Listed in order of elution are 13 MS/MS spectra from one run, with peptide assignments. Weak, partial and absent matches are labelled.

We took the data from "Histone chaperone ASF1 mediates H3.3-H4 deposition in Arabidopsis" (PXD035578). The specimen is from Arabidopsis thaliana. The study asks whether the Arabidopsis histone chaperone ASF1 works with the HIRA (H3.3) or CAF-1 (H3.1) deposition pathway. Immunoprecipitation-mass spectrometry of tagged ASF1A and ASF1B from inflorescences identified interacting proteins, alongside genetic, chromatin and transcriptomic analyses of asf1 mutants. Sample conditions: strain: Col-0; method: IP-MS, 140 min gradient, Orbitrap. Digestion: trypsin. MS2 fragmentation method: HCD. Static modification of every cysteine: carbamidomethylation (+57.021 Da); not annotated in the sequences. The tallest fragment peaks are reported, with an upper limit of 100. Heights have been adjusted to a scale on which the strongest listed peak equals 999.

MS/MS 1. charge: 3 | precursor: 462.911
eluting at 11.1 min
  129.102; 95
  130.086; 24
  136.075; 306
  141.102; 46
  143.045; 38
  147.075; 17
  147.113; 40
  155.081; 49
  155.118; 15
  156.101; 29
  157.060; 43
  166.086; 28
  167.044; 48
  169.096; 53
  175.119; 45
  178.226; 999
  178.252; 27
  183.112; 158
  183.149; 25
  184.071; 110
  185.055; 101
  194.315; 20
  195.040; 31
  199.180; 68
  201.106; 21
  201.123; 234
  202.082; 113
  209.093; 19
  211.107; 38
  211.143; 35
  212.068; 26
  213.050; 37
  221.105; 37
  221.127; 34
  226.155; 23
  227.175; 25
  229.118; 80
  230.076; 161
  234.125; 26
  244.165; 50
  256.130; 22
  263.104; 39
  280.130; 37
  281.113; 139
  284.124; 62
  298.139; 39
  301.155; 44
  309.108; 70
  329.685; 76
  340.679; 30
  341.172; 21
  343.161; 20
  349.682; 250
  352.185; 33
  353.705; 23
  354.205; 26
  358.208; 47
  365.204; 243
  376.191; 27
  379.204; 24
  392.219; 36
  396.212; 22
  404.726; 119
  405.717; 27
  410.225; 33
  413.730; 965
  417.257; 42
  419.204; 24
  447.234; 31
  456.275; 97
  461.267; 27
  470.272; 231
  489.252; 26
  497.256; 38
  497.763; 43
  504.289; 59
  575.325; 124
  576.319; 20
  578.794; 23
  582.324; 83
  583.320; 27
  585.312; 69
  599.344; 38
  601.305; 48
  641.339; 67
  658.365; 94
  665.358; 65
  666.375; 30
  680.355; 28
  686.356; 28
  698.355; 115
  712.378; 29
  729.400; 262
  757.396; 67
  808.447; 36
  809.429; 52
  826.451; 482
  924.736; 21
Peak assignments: -
ID: none found
Measured neutral mass: 1385.711 Da

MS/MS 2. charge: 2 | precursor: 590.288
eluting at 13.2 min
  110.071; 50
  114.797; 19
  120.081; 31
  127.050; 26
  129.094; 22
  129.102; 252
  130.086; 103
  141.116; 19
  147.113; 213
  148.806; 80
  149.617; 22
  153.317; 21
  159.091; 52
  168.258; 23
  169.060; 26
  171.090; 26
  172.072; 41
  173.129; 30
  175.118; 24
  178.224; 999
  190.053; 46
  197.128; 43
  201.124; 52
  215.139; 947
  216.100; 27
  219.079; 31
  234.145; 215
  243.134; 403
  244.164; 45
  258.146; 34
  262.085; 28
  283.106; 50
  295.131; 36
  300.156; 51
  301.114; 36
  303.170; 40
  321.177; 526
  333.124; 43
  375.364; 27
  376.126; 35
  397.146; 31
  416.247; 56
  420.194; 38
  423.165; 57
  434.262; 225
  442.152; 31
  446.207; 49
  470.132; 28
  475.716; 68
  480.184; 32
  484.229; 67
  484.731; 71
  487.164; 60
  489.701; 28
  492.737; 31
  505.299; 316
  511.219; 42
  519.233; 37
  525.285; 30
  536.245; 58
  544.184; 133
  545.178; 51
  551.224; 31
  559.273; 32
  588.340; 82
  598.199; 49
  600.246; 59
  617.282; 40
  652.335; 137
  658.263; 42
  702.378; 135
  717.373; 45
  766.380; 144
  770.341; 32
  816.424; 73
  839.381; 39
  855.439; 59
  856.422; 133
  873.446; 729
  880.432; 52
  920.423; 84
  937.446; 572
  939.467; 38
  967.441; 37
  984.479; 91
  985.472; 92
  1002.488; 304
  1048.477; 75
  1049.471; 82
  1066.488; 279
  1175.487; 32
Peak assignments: -
ID: unidentified
Measured neutral mass: 1178.561 Da

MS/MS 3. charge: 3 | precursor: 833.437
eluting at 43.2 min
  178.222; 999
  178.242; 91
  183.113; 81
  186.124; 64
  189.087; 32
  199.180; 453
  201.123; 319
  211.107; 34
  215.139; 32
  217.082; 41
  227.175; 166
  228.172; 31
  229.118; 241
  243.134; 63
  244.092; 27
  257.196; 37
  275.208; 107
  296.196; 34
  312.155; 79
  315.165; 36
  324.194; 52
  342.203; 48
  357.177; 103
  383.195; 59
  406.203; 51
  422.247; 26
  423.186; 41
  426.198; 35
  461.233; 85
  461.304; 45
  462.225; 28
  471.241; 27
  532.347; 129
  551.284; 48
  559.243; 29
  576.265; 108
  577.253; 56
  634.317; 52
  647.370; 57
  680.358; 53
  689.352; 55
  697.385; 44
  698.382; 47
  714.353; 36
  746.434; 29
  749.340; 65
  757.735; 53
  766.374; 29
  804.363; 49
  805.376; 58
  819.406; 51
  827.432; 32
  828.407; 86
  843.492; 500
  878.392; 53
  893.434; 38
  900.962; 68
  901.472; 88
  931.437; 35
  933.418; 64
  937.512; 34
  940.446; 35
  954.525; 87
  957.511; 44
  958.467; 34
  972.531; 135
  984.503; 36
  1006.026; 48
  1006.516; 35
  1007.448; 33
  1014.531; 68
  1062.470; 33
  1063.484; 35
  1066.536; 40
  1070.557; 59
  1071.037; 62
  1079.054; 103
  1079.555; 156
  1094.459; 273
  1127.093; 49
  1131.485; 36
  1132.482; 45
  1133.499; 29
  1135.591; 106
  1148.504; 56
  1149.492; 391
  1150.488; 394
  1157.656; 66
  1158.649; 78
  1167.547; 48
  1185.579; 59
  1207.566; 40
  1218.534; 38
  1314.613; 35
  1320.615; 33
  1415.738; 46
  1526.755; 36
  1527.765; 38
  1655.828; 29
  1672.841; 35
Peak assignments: -
ID: none found
Measured neutral mass: 2497.289 Da

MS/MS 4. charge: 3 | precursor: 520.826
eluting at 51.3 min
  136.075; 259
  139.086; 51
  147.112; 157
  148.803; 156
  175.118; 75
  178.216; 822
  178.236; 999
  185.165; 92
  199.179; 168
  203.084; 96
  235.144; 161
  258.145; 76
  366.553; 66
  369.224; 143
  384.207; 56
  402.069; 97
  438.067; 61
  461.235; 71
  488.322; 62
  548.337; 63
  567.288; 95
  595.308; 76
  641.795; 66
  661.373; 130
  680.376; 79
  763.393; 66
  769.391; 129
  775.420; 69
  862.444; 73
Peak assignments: -
ID: no reliable match
Measured neutral mass: 1559.456 Da

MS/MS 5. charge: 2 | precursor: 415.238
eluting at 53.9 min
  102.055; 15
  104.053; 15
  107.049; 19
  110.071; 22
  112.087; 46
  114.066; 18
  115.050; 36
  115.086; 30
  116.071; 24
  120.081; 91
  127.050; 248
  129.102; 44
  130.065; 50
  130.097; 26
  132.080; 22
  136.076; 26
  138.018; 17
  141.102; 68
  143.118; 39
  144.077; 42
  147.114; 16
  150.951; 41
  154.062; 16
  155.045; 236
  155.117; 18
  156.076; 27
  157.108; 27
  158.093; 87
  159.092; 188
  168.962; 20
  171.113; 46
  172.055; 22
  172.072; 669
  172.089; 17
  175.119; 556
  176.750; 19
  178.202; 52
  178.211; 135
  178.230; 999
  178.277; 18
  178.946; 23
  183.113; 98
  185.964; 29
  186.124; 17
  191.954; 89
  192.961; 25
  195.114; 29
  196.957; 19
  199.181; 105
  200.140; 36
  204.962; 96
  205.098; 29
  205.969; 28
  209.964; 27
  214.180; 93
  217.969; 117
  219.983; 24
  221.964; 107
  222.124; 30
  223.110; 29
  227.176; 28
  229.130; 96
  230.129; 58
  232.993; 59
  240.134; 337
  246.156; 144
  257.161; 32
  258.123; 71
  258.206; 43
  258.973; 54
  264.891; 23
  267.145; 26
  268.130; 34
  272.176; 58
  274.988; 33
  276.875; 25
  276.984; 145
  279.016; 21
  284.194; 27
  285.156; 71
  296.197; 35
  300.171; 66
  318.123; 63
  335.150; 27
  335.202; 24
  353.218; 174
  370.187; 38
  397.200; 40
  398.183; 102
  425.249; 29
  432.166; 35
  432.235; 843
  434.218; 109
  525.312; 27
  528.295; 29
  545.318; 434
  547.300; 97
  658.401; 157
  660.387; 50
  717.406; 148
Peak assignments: 432.235 y3 | 172.072 b2 | 175.119 y1 | 545.318 y4 | 155.045 b2-NH3 | 159.092 Imm-W | 658.401 y5 | 246.156 y2 | 199.181 internal-II-CO | 229.130 y2-NH3 | 158.093 y1-NH3 | 258.123 internal-WA | 285.156 b3 | 300.171 internal-IW | 230.129 internal-WA-CO | 272.176 internal-IW-CO | 112.087 Imm-R-NH3 | 144.077 a2 | 268.130 b3-NH3 | 257.161 a3 | 528.295 y4-NH3 | 227.176 internal-II | 157.108 y1-H2O | 267.145 b3-H2O | 154.062 b2-H2O
ID: GNIIWAR
ID confidence: about even, 40%
Other possibilities: GNLIWAR - about even, 40%; something unlisted - less likely, 20%
Measured neutral mass: 828.461 Da

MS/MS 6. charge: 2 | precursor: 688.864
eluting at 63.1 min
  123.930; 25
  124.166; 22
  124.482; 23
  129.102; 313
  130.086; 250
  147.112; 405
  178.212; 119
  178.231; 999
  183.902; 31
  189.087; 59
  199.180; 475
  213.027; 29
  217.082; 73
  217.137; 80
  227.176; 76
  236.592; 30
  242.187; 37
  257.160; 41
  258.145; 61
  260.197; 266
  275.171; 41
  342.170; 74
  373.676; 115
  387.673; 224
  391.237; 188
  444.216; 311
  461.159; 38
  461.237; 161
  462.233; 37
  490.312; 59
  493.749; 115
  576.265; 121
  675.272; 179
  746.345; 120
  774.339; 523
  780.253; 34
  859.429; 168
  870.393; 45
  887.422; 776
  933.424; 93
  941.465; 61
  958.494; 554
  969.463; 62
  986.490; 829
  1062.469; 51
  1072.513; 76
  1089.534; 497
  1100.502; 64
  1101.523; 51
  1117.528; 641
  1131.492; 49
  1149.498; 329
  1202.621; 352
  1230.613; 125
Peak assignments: -
ID: unidentified
Measured neutral mass: 1375.713 Da

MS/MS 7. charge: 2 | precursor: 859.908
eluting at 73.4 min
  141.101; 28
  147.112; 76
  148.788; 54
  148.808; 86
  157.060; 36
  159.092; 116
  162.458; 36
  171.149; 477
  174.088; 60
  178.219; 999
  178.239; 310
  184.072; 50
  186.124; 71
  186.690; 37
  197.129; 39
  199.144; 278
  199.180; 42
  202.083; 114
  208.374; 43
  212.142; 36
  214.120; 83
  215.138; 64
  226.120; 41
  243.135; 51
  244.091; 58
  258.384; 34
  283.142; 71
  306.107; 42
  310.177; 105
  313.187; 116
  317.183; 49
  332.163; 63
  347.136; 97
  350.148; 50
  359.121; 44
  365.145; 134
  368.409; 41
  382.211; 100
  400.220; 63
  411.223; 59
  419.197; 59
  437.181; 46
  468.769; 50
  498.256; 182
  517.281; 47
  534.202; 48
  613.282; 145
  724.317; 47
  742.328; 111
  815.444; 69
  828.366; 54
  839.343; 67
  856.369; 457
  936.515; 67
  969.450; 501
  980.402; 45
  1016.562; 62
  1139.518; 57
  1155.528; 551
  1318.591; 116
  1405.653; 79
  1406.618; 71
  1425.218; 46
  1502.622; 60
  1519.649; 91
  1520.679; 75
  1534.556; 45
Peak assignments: -
ID: no peptide assigned
Measured neutral mass: 1717.801 Da
Several fragments fit a peptide of similar m/z: VVNSYWLNEDSTYK/2 at m/z 859.41, with 147.112 y1 | 199.144 b2 | 310.177 y2 | 313.187 b3 | 400.220 b4 | 411.223 y3 | 498.256 y4 | 613.282 y5 | 742.328 y6 | 856.369 y7 | 969.450 y8 | 1155.528 y9 | 1318.591 y10

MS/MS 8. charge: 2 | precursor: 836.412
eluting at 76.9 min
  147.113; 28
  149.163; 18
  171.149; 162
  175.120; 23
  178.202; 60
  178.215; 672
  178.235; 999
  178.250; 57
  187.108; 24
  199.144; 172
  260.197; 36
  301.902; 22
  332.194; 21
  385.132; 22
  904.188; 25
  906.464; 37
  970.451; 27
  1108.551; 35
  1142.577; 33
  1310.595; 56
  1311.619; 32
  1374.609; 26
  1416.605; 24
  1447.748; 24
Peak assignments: 199.144 b2 | 171.149 a2 | 260.197 y2 | 1108.551 y10-CH4SO | 147.113 y1 | 970.451 y8 | 1374.609 y12
ID: VVVSDTTGDM[Oxidation]YLDLK
ID confidence: highly likely, 85%
Other possibilities: something unlisted - less likely, 15%
Modified residues: oxidation on M10
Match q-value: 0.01
Measured neutral mass: 1670.809 Da

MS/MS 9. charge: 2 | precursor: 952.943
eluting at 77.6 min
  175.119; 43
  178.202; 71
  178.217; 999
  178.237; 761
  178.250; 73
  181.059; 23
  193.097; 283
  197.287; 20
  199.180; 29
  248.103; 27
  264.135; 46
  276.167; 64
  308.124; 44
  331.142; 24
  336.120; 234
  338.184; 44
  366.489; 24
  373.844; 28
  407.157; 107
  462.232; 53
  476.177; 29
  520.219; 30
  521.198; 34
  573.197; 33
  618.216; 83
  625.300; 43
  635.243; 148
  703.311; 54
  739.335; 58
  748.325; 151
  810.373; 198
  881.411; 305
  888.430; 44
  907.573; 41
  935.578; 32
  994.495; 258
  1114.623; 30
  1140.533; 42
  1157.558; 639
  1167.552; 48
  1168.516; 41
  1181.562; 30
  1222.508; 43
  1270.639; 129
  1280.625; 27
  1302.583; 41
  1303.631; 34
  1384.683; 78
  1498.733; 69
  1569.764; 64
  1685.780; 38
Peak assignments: -
ID: no confident match
Measured neutral mass: 1903.871 Da

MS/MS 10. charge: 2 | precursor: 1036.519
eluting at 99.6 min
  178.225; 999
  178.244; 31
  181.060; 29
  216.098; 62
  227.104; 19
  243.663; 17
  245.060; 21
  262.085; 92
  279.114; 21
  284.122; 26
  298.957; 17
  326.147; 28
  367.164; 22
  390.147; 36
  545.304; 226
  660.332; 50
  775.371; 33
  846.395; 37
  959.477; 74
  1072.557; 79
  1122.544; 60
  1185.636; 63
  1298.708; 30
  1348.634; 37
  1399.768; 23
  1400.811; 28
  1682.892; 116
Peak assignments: -
ID: no confident match
Measured neutral mass: 2071.023 Da

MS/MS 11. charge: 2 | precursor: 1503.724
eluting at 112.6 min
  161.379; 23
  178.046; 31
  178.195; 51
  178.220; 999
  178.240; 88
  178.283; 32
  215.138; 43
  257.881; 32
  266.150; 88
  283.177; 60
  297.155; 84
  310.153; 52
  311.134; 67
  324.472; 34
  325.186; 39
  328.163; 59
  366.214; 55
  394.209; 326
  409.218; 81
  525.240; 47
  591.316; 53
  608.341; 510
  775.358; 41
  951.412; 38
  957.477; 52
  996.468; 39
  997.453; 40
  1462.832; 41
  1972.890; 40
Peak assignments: -
ID: no confident match
Measured neutral mass: 3005.433 Da

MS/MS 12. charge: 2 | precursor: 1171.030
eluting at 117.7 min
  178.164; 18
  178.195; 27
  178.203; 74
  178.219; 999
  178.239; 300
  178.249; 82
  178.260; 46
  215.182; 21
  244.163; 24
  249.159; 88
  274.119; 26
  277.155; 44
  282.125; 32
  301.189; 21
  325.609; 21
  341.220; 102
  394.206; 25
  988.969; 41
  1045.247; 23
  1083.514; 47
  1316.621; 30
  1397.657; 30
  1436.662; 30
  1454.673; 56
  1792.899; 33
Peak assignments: -
ID: unknown
Measured neutral mass: 2340.045 Da

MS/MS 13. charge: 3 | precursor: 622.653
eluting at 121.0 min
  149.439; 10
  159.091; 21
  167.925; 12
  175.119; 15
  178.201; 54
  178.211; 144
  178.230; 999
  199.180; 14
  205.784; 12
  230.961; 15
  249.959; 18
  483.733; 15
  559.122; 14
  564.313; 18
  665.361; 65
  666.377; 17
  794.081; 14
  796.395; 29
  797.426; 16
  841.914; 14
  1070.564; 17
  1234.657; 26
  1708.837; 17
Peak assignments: 665.361 y5 | 796.395 y6 | 1234.657 y10 | 159.091 Imm-W | 564.313 y4 | 1070.564 b9 | 175.119 y1
ID: STWEKPVELMTLFER
ID confidence: highly likely, 90%
Modified residues: none
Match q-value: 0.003
Measured neutral mass: 1864.937 Da